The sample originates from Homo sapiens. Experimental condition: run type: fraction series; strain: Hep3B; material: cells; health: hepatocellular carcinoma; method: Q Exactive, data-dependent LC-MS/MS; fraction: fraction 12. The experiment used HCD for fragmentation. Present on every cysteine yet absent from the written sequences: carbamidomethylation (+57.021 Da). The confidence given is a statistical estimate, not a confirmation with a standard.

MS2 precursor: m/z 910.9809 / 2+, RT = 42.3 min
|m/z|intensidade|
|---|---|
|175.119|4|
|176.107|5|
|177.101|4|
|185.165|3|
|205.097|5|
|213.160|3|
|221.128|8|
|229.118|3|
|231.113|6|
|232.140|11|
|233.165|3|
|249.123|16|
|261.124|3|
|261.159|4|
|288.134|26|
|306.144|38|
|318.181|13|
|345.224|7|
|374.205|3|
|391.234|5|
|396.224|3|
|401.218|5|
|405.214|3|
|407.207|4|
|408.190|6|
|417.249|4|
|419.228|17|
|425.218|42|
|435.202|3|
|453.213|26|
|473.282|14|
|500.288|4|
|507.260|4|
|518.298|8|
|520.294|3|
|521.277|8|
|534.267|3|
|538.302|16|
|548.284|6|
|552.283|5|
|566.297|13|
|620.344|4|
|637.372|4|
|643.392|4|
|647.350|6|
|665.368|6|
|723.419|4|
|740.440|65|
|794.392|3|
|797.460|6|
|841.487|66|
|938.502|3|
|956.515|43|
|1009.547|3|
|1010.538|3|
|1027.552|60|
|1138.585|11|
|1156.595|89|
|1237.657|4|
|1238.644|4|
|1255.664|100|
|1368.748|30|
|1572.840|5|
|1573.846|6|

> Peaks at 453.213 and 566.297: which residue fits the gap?
Gap 113.084: leucine or isoleucine (L/I), residue mass 113.084.

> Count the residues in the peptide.
17 amino acid residues.

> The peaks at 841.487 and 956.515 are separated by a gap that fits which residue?
For a gap of 115.028, the match is aspartate (D), with residue mass 115.027.

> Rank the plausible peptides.
1) FTGFIVEADTPGIQIGR	0.99

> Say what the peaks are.
y1: 175.119
y2: 232.140
y3: 345.224
y4: 473.282
y6: 643.392
y7: 740.440
y8: 841.487
y9: 956.515
y10: 1027.552
y11: 1156.595
y12: 1255.664
y13: 1368.748
y15: 1572.840
b2: 249.123
b3: 306.144
b4: 453.213
b5: 566.297
b6: 665.368
y7-NH3: 723.419
y9-H2O: 938.502
y10-H2O: 1009.547
y11-H2O: 1138.585
y12-H2O: 1237.657
y12-NH3: 1238.644
b2-H2O: 231.113
b3-H2O: 288.134
b4-H2O: 435.202
b5-H2O: 548.284
b6-H2O: 647.350
a2: 221.128
a4: 425.218
a5: 538.302
a6: 637.372
internal GF-CO: 177.101
internal IV-CO: 185.165
internal GF: 205.097
internal IV: 213.160
internal VE: 229.118
internal FI-CO: 233.165
internal FI: 261.159
internal GFI: 318.181
internal PGIQ: 396.224
internal GFIV: 417.249
internal TGFI: 419.228
y15 13C: 1573.846